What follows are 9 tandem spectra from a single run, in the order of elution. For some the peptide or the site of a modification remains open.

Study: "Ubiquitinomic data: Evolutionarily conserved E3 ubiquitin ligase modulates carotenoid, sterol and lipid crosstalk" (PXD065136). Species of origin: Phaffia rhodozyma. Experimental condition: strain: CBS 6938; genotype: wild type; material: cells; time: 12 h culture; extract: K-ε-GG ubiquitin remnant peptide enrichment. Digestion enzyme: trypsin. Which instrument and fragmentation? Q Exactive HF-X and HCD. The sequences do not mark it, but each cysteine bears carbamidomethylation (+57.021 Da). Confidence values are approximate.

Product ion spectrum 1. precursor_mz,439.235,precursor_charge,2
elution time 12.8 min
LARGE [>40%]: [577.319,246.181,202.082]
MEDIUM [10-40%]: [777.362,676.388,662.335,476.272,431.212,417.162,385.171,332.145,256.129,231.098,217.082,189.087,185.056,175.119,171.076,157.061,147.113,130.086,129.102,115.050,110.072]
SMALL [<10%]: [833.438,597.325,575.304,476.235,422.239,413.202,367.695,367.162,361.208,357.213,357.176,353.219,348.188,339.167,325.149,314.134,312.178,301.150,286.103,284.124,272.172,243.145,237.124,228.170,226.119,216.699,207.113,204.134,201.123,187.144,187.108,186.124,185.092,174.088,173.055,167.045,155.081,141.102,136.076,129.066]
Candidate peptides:
  SNLTSEVK (possible, 40%)
Observed mass: 876.455 Da
Fragment ions: 129.10 y1-H2O; 130.09 y1-NH3; 147.11 y1; 174.09 a2; 185.06 b2-NH3; 202.08 b2; 228.17 y2-H2O; 246.18 y2; 357.21 y3-H2O; 431.21 internal LTSE; 676.39 y6
Another precursor seems to contribute: TDSVDDVK [z=2] - 217.08 b2; 361.21 y3; 476.24 y4; 575.30 y5; 662.34 y6; 777.36 y7

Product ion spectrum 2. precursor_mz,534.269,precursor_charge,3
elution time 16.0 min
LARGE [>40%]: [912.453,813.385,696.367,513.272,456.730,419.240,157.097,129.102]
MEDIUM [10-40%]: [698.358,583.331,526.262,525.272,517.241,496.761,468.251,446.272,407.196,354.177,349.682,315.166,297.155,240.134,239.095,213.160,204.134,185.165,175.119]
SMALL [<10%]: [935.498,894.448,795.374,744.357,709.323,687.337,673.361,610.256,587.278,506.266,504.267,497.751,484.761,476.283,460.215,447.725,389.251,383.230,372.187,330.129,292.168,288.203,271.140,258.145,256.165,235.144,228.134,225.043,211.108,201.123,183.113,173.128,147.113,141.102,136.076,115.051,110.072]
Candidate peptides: no reliable match
Observed mass: 1599.785 Da

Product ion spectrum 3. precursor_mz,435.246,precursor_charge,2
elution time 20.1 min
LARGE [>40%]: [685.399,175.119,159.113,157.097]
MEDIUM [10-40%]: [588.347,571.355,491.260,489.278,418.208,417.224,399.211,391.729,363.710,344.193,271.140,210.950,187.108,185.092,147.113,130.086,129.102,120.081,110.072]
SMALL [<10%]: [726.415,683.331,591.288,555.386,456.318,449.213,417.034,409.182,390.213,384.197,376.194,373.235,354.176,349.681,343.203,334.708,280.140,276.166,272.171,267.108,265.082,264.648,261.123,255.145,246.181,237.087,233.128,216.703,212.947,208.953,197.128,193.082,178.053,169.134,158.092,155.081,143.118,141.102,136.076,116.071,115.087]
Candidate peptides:
  SPPVISNR (probable, 95%)
Molecular formula: C37H64N12O12
Matched intensity: 44%
Observed mass: 868.477 Da
Residues the ladder does not order: S6-N7
Fragment ions: 157.10 a2; 158.09 y1-NH3; 169.13 internal PV-CO; 175.12 y1; 185.09 b2; 197.13 internal PV; 343.20 y6^2; 376.19 y3; 391.73 y7^2; 489.28 y4; 588.35 y5; 685.40 y6

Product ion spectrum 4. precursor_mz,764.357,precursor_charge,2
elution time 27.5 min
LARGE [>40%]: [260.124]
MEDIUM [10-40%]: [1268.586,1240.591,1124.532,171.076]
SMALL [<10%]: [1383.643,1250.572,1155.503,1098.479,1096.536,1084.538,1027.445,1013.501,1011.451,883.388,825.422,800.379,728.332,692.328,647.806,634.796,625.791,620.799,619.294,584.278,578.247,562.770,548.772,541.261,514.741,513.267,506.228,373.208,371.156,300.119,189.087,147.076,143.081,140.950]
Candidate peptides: unidentified
Observed mass: 1526.699 Da

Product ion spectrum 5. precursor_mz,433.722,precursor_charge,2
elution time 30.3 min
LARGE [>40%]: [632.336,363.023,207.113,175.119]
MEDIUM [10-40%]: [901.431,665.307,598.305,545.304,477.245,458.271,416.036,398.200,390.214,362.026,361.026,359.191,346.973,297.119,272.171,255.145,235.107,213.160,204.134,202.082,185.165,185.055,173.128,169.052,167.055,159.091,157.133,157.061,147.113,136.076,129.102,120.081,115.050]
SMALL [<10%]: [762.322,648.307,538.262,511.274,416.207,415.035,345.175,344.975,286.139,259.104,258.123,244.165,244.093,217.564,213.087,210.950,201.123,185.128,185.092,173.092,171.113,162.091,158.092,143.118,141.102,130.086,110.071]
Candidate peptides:
  SFSSSVPR (probable, 85%)
Molecular formula: C37H59N11O13
Matched intensity: 33%
Observed mass: 865.429 Da
Residues the ladder does not order: S1-F2, S5-V6
Fragment ions: 120.08 Imm-F; 158.09 y1-NH3; 175.12 y1; 207.11 a2; 235.11 b2; 255.15 y2-NH3; 272.17 y2; 458.27 y4; 545.30 y5; 632.34 y6
Another precursor seems to contribute: SNGMSWGK [z=2] - 147.11 y1; 202.08 b2; 204.13 y2; 259.10 b3; 390.21 y3; 477.25 y4; 665.31 y6

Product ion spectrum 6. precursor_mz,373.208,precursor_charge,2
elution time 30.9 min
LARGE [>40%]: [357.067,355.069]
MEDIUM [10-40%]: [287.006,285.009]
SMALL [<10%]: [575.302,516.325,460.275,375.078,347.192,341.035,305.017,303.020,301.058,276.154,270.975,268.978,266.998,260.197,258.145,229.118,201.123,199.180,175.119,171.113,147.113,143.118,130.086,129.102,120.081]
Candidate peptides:
  GLDLAEK (likely, 65%)
  GIDLAEK (unlikely, 25%)
Observed mass: 744.401 Da
Fragment ions, assuming the first: 129.10 y1-H2O; 130.09 y1-NH3; 143.12 a2; 147.11 y1; 171.11 b2; 258.15 a3; 276.15 y2; 347.19 y3; 460.28 y4; 575.30 y5

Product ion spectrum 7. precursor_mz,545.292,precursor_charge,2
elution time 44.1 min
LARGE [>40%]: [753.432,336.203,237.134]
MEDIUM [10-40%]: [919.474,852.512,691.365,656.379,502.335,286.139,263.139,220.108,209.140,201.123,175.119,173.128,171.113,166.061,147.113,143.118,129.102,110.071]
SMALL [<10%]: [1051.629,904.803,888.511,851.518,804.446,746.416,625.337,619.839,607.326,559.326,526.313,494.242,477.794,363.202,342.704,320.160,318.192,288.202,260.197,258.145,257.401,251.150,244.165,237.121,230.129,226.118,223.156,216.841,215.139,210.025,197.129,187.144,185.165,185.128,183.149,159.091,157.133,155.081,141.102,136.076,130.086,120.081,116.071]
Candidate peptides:
  AVDIGSSALEK (likely, 75%)
Observed mass: 1088.569 Da
Fragment ions: 129.10 y1-H2O; 130.09 y1-NH3; 143.12 a2; 147.11 y1; 171.11 b2; 258.15 a3; 286.14 b3; 691.37 y7; 804.45 y8; 919.47 y9

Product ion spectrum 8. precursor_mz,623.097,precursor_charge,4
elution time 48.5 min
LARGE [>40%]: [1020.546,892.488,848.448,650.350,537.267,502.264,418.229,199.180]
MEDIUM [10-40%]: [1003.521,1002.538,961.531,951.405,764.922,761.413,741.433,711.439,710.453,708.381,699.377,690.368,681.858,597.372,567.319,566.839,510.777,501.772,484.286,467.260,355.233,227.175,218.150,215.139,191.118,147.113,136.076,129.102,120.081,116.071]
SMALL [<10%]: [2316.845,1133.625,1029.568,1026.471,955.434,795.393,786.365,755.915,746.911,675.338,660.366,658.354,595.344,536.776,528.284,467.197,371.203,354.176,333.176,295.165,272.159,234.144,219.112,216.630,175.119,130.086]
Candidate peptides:
  KPMVATLKPSSSSTILSTK[+114.0429]PSSK (probable, 90%)
Molecular formula: C107H189N29O36S
Matched intensity: 23%
Observed mass: 2488.359 Da
Residues the ladder does not order: K1-L7, K8-T14, P20-S21
Fragment ions: 129.10 y1-H2O; 130.09 y1-NH3; 147.11 y1; 234.14 y2; 272.16 internal VAT; 418.23 y4; 660.37 y5; 699.38 b14-H2O^2; 708.38 b14^2; 741.43 b7; 755.92 b15-H2O^2; 761.41 y6; 764.92 b15^2; 848.45 y7; 961.53 y8

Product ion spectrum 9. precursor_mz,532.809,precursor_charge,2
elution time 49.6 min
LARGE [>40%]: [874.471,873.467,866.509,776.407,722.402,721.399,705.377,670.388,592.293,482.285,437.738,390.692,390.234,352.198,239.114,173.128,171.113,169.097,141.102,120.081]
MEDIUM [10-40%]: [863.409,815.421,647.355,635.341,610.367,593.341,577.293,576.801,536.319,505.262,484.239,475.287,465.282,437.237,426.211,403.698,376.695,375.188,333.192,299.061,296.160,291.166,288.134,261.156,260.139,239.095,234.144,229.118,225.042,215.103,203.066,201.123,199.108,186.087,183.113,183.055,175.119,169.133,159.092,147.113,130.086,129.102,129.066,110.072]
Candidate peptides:
  TPPVPTSPLR (probable, 90%)
Molecular formula: C48H81N13O14
Matched intensity: 15%
Observed mass: 1063.603 Da
Residues the ladder does not order: P5-L9
Fragment ions: 171.11 a2; 175.12 y1; 199.11 b2; 296.16 b3; 482.29 y9^2; 670.39 y6; 866.51 y8